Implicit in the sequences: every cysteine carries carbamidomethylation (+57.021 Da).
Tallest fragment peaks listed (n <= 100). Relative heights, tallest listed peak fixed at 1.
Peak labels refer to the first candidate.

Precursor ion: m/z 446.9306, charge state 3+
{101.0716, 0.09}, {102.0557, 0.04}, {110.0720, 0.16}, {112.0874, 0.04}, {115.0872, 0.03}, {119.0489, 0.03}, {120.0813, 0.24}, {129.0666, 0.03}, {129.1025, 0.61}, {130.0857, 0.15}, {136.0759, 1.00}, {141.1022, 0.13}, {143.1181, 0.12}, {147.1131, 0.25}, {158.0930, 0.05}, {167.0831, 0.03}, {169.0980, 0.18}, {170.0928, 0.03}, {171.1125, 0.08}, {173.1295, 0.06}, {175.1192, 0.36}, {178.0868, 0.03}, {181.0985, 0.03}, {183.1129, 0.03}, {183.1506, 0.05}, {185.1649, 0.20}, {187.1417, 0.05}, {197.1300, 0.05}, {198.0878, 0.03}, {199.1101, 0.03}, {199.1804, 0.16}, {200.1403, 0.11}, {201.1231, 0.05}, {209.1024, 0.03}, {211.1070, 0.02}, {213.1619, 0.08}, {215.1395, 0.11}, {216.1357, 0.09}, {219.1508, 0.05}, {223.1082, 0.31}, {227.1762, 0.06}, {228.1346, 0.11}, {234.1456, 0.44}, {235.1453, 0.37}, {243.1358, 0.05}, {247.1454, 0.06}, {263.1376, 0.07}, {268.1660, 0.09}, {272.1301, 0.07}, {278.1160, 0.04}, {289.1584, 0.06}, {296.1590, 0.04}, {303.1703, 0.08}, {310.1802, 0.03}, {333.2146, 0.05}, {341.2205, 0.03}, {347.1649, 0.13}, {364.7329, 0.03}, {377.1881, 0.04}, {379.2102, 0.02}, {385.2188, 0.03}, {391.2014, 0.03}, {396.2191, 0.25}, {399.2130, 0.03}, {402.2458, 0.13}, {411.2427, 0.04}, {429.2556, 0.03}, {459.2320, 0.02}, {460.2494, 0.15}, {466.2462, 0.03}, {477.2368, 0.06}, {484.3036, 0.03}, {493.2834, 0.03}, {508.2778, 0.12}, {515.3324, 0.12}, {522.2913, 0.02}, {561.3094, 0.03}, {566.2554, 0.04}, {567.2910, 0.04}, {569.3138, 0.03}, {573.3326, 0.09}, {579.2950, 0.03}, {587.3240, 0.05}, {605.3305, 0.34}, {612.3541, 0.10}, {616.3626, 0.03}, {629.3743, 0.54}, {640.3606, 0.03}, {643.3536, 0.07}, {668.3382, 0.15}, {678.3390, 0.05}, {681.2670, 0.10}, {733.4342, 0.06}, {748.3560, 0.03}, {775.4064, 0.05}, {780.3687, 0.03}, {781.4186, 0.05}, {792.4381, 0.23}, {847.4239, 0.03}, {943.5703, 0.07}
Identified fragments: {"imm. Q": 101.0716, "y1-H2O": 129.1025, "y1-NH3": 130.0857, "imm. Y": 136.0759, "a2": 141.1022, "y1": 147.1131, "b2": 169.0980, "b3": 268.1660, "y5^2+": 303.1703, "y2": 310.1802, "b4": 396.2191, "b5": 493.2834, "y4": 508.2778, "y5-H2O": 587.3240, "y5": 605.3305, "y11-H2O^2+": 612.3541, "y6": 733.4342, "y8": 943.5703}
Proposed peptide: PAVQPLKPPTYK
Confidence in the match: 0.99
Modifications: none | Bonds covered: 9 of 11 | From protein: Mitochondrial ribosomal protein S22 (Mrps22, Q0D2L2) | Protein's organism: Rattus norvegicus | Neutral mass: 1337.770 Da | Residues whose order the peaks leave open: P1-A2, P9-T10

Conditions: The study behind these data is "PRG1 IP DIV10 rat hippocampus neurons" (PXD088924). The specimen is from Rattus norvegicus. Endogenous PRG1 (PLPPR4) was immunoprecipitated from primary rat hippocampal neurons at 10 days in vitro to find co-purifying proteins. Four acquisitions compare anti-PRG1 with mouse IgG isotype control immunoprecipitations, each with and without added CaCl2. Experimental condition: material: primary hippocampal neurons, immunoprecipitate; time: 10 days in vitro. The peptides come from proteins digested with trypsin. The measurements were made on Q Exactive HF-X. Fragment peaks have been charge-reduced to 1+ wherever their charge could be determined.